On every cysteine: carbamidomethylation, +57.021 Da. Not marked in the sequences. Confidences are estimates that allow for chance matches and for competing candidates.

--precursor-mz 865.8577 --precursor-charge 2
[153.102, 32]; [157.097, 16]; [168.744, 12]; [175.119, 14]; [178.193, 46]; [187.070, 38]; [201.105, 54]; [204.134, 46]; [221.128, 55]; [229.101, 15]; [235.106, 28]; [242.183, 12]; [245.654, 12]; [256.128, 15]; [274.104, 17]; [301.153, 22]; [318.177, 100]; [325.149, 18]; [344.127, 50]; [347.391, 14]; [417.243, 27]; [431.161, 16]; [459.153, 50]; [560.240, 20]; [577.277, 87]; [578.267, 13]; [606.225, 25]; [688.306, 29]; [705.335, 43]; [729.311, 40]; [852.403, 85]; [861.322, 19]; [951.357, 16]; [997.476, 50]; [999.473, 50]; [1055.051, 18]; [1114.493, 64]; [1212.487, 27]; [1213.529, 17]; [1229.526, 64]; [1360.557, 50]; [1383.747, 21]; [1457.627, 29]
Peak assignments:
187.07	b(2)
201.11	internal PM-CO
204.13	y(2)
229.10	internal PM
274.10	b(3)
301.15	y(3)-NH3
318.18	y(3)
344.13	internal PMD
417.24	y(4)
431.16	internal DSPM
459.15	internal PMDD
560.24	y(5)-NH3
577.28	y(5)
606.23	internal PMDDF
688.31	y(6)-NH3
705.34	y(6)
729.31	y(12) 2+
852.40	y(7)
999.47	y(8)
1114.49	y(9)
1212.49	y(10)-NH3
1229.53	y(10)
1360.56	y(11)
1457.63	y(12)
Possible sequences:
1. ADSPMDDFFQCVNGK (0.99)
Modifications: only the fixed ones; Formula: C73H107N19O26S2; Error: -3.9 ppm; Intensity explained: 71%; Protein: Complement factor I (CFI, P05156); Position in protein: 219-233; Organism: Homo sapiens

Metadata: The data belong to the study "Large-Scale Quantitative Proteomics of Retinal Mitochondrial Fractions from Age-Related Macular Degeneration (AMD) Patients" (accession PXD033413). Sample source (organism): Homo sapiens. Experimental condition: material: retinal pigment epithelium, organelle-enriched fraction; clinical group: no AMD (Minnesota Grading System stage 1). The proteins underwent trypsin digestion. Instrument | Orbitrap Fusion Lumos.